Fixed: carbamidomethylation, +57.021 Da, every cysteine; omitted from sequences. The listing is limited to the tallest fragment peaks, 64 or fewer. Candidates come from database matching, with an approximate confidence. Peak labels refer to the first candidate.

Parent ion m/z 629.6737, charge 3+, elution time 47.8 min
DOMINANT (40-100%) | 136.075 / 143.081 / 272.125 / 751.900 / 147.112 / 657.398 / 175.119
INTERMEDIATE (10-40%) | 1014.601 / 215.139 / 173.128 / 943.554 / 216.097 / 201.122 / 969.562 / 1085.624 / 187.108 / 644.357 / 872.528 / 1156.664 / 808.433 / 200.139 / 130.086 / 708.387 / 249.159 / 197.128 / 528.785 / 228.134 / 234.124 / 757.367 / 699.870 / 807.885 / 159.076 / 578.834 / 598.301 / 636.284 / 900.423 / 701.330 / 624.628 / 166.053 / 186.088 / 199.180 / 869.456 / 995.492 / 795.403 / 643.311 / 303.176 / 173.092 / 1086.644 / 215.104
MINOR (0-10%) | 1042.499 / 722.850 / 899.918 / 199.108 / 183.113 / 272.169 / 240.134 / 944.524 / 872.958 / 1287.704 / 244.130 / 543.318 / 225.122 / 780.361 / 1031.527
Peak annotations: 130.086 (y1-17) | 143.081 (b2) | 147.112 (y1) | 159.076 (AS internal) | 173.092 (AT internal) | 173.128 (LS-28 internal) | 183.113 (LS-18 internal) | 197.128 (TL-18 internal) | 201.122 (LS internal) | 215.139 (TL internal) | 216.097 (SQ internal) | 244.130 (a3) | 272.125 (b3) | 543.318 (y11(2+)) | 578.834 (y12(2+)) | 644.357 (y13(2+)) | 657.398 (y6) | 699.870 (y14-17(2+)) | 708.387 (y14(2+)) | 751.900 (y15(2+)) | 808.433 (y16(2+)) | 872.528 (y8) | 872.958 (y17(2+)) | 943.554 (y9) | 1014.601 (y10) | 1085.624 (y11) | 1156.664 (y12) | 1287.704 (y13)
ID: AAELSQMAAAASKPQATLK
Est. probability: 99%
Chemical formula: C80H139N23O27S; Bonds covered: 12 of 18; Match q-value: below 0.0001; Source protein: Splicing factor 3A subunit 1 (100123574, A0A7M7G7T6); Protein's organism: Nasonia vitripennis; Precursor neutral mass: 1885.999 Da; Residues the ladder does not order: S12-K13, P14-L18

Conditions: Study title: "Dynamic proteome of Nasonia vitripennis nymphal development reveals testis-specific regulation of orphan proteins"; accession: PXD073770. The biological source of the sample is Nasonia vitripennis. The sample was digested using trypsin. Mass spectrometer used: Q Exactive HF.